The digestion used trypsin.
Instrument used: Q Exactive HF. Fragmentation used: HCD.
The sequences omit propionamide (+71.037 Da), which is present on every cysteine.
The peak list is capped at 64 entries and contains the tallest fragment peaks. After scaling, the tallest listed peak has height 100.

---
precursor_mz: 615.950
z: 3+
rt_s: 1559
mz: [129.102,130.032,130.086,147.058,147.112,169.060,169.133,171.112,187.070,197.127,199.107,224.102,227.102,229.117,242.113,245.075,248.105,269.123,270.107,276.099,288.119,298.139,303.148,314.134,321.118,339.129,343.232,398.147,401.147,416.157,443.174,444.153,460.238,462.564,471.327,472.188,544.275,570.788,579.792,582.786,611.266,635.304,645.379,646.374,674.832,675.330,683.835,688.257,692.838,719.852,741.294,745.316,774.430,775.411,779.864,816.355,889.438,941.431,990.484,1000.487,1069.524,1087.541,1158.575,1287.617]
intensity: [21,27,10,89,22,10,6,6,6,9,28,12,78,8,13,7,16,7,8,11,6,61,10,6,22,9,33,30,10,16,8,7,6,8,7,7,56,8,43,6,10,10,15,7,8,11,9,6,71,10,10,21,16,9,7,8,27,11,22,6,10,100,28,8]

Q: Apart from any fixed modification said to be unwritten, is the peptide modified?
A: No reportable modification.

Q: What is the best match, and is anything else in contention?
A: EGTCPEAPTDECKPVK (almost certain, 99%)

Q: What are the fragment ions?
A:
mz,ion
147.11,y1+
343.23,y3+
471.33,y4+
645.38,y5+
889.44,y7+
990.48,y8+
1087.54,y9+
544.28,y9++
1158.58,y10+
579.79,y10++
1287.62,y11+
692.84,y12++
779.86,y13++
187.07,b2+
288.12,b3+
688.26,b6+
129.10,y1-H2O+
130.09,y1-NH3+
1069.52,y9-H2O+
570.79,y10-H2O++
635.30,y11-H2O++
683.84,y12-H2O++
169.06,b2-H2O+
270.11,b3-H2O+
444.15,b4-H2O+
169.13,internal PV-CO
171.11,internal PT-CO
197.13,internal PV
199.11,internal PT
227.10,internal PE
245.08,internal DE
248.11,internal TC-CO
276.10,internal TC
298.14,internal PEA
303.15,internal CK
314.13,internal PTD
401.15,internal CPE
443.17,internal PTDE
472.19,internal CPEA
611.27,internal PEAPTD
745.32,internal PTDECK

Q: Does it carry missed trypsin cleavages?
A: None.

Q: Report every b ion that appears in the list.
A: b2, b3 and b6.

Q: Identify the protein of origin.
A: Serotransferrin (TF, P02787), residues 347 to 362.

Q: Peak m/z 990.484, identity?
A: m/z 990.484 is labelled y8+, which refers to the last 8 residues (TDECKPVK), charge 1+.